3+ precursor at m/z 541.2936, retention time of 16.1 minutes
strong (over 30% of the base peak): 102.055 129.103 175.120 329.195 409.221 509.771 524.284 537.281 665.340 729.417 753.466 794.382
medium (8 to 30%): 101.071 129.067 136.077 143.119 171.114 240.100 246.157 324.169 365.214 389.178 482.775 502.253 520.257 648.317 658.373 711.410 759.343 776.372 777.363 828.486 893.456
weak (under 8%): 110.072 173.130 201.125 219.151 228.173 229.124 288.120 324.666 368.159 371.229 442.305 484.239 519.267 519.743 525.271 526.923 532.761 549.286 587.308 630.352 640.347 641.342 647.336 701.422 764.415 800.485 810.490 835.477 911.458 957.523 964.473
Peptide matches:
1. VKLTSEAVEQQYAR (prob. 0.98)
Modified residues: none | Molecular formula: C70H116N20O24 | Error: +7.3 ppm | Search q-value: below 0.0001 | Protein: Citrate lyase beta subunit-like (DEACI_2824, A0A8S0XZ75) | Organism: Acididesulfobacillus acetoxydans | Residues the ladder does not order: V1-K2, L3-T4, S5-E6
Assignments: 101.07 imm. Q, 102.06 imm. E, 136.08 imm. Y, 143.12 int AV-CO, 171.11 int AV, 175.12 y1, 228.17 b2, 246.16 y2, 288.12 int SEA, 365.21 b7 2+, 389.18 y6-NH3 2+, 409.22 y3, 442.31 b4, 519.27 y4-H2O, 520.26 y4-NH3, 537.28 y4, 648.32 y5-NH3, 658.37 b6, 665.34 y5, 701.42 a7, 711.41 b7-H2O, 729.42 b7, 776.37 y6-H2O, 777.36 y6-NH3, 794.38 y6, 828.49 b8, 893.46 y7, 957.52 b9

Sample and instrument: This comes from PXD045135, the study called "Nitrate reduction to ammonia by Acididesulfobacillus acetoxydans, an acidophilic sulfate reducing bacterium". Material from Acididesulfobacillus acetoxydans was analysed. Peptides were generated by digestion with trypsin. Acquisition details: instrument Orbitrap Exploris 480, fragmentation HCD.